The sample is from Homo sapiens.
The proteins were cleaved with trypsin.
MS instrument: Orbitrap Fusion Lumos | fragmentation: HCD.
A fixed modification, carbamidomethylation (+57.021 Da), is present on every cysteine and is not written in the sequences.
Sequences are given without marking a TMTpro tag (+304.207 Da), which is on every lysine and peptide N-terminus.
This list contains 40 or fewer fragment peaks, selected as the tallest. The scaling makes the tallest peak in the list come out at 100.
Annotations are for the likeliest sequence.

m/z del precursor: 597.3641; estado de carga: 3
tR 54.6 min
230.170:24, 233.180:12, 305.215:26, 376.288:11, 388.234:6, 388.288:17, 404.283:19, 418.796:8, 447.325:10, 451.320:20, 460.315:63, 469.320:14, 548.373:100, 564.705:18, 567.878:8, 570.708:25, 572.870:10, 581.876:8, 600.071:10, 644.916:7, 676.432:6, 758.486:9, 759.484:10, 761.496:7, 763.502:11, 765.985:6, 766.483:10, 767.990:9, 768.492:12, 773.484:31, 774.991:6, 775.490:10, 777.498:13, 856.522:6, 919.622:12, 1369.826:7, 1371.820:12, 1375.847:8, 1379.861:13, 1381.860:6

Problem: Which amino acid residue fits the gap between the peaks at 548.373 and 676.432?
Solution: The spacing comes out at 128.059. That corresponds to glutamine (Q), residue mass 128.059.

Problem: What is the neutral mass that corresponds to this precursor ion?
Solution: 1789.070 Da, which is the difference m/z − 1.00728 multiplied by 3.

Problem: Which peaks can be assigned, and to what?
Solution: 548.373 is y2, 460.315 is b3-H3PO4 2+, 773.484 is y4, 305.215 is whole tag, 451.320 is y1, 404.283 is b1, 564.705 is prec-H3PO4 3+, 919.622 is b3-H3PO4, 376.288 is a1, 572.870 is b5-H3PO4 2+, 418.796 is b2 2+, 644.916 is y6-H3PO4 2+, 856.522 is y5-H3PO4, 676.432 is y3

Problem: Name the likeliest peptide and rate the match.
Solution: VKT[+79.9663]PQPK (confident)

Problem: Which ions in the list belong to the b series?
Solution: b1 and b2.